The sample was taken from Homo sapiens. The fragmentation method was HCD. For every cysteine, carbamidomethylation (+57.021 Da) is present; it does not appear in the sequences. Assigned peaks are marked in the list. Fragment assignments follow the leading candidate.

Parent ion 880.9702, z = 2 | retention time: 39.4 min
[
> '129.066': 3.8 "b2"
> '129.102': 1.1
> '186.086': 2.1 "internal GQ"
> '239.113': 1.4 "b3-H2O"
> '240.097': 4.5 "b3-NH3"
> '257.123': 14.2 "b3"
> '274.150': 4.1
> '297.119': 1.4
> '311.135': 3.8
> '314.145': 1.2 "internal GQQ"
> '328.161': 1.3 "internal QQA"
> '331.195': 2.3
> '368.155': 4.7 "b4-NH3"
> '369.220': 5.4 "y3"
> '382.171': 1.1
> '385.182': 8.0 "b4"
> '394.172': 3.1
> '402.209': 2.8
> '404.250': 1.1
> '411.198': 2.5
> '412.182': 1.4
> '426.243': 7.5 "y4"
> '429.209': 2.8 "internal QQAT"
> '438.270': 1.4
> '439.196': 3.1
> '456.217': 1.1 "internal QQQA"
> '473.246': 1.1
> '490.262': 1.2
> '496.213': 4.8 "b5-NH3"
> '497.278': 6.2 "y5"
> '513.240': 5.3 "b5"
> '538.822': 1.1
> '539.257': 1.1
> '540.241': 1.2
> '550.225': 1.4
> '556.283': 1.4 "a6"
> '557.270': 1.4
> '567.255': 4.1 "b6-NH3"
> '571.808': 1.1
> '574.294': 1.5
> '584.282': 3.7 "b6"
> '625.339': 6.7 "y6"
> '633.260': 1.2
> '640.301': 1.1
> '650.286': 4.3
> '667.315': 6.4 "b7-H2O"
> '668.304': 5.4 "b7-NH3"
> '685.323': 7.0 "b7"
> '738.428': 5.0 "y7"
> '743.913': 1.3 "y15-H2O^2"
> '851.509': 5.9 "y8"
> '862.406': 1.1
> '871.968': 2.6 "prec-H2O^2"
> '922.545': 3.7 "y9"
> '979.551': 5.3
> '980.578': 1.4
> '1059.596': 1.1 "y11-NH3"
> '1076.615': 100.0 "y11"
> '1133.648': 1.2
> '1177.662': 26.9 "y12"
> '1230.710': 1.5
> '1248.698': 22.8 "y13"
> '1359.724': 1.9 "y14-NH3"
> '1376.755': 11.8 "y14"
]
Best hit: AGQQQATPGALLQAGPPR
Certainty: 99%
Mods: none; Calculated mass: 1759.9329 Da; Share of listed intensity explained: 84%; Backbone bonds with an ion: 13 of 17; Neutral mass: 1759.926 Da